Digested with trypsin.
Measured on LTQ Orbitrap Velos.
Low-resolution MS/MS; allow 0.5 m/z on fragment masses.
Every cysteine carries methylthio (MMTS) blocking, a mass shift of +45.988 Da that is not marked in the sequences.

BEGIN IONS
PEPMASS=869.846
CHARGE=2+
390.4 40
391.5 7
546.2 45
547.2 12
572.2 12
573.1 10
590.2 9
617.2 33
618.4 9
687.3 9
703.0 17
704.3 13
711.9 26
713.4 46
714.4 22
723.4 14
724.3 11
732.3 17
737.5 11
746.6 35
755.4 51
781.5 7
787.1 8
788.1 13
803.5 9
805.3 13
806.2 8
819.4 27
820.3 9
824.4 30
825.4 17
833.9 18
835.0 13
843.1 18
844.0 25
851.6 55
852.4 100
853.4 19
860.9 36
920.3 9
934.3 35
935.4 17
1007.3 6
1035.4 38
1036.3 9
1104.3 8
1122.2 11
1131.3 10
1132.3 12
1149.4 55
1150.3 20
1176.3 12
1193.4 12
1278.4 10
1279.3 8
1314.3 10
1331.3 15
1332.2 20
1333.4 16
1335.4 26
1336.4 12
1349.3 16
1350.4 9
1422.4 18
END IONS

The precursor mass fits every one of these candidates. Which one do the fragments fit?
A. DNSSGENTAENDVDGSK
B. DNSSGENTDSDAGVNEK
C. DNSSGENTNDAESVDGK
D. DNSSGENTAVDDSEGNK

Best fit: B

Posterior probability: 90%
Peak assignments:
y(3) 390.4
y(5) 546.2
y(6) 617.2
y(7) 732.3
y(8) 819.4
y(9) 934.3
y(10) 1035.4
y(11) 1149.4
y(12) 1278.4
y(13) 1335.4
y(14) 1422.4
y(14)^2 711.9
y(15)^2 755.4
b(6) 590.2
b(7) 704.3
b(8) 805.3
b(9) 920.3
b(10) 1007.3
b(11) 1122.2
b(12) 1193.4
b(14) 1349.3
y(11)-H2O 1131.3
y(11)-NH3 1132.3
b(6)-H2O 572.2
b(7)-NH3 687.3
b(8)-H2O 787.1
b(8)-NH3 788.1
b(11)-H2O 1104.3
b(12)-NH3 1176.3
b(14)-H2O 1331.3
prec-H2O^2 860.9
y(3) M+1 391.5
y(5) M+1 547.2
y(6) M+1 618.4
b(8) M+1 806.2
y(8) M+1 820.3
y(9) M+1 935.4
y(10) M+1 1036.3
y(11) M+1 1150.3
y(12) M+1 1279.3
y(13) M+1 1336.4
b(14) M+1 1350.4